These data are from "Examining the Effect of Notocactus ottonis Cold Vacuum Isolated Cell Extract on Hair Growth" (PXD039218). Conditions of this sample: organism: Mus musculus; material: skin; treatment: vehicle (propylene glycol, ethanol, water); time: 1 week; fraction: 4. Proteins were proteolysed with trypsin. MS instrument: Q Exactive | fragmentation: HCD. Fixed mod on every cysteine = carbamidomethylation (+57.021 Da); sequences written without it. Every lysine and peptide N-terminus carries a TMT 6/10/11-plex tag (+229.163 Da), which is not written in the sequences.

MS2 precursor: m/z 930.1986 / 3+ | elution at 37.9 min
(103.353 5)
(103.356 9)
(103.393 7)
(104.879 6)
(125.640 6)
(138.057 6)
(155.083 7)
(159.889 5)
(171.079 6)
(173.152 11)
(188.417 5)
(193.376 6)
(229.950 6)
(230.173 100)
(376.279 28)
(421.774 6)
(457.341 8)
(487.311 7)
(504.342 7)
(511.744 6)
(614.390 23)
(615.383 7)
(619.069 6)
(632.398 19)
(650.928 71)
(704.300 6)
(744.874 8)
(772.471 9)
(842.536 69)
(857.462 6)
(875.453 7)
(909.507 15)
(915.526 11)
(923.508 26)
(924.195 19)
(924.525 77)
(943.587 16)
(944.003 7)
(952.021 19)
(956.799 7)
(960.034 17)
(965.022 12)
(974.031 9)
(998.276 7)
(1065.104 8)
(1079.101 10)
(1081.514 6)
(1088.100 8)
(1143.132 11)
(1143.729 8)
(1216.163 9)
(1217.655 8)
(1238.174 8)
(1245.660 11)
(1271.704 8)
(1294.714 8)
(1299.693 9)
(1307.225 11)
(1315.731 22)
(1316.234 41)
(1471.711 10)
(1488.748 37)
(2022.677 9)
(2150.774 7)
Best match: IRDQMAATEQDKTPLQQK, fairly confident, 90%
Modifications: only the fixed ones
Elemental formula: C111[13C]12H209N30[15N]3O37S
Calculated monoisotopic mass: 2787.5521 Da
Backbone bonds with an ion: 8 of 17
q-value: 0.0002
Source protein: Sarcoplasmic/endoplasmic reticulum calcium ATPase 1 (Atp2a1, Q8R429)
Residues: 235-252
Measured neutral mass: 2787.574 Da
Explained peaks:
230.173  tag ion
376.279  y1
421.774  y5^2+
487.311  y2-NH3
504.342  y2
614.390  b3
632.398  y3
650.928  y7^2+
744.874  b11^2+
772.471  y9^2+
842.536  y5
923.508  b12^2+
924.195  p-H2O^3+
924.525  p-NH3^3+
943.587  y6
965.022  b13-H2O^2+
974.031  b13^2+
1079.101  b15^2+
1088.100  y15^2+
1143.132  b16^2+
1245.660  b9
1471.711  b11-NH3
1488.748  b11